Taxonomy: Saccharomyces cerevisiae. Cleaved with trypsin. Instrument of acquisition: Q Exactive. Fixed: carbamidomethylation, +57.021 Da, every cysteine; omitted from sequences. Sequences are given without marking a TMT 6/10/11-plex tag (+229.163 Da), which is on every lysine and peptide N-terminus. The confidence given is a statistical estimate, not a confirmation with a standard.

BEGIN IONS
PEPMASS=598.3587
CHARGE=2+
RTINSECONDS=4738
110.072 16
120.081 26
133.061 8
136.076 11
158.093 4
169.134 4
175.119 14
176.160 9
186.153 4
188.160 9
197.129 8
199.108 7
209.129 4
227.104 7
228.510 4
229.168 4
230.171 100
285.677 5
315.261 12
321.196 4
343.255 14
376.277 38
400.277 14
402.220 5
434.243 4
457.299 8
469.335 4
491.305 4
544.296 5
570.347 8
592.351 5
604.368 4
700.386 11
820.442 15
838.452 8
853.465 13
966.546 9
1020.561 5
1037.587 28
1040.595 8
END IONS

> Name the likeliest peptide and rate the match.
* LGGFTDK: very strong

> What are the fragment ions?
- y1, 376.277
- y2, 491.305
- y3, 592.351
- y6, 853.465
- b1, 343.255
- b2, 400.277
- b3, 457.299
- b4, 604.368
- b6, 820.442
- a1, 315.261
- imm. F, 120.081
- whole tag, 230.171

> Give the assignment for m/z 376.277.
The ion observed at m/z 376.277 is y1. It represents the last residue (K), charge 1+.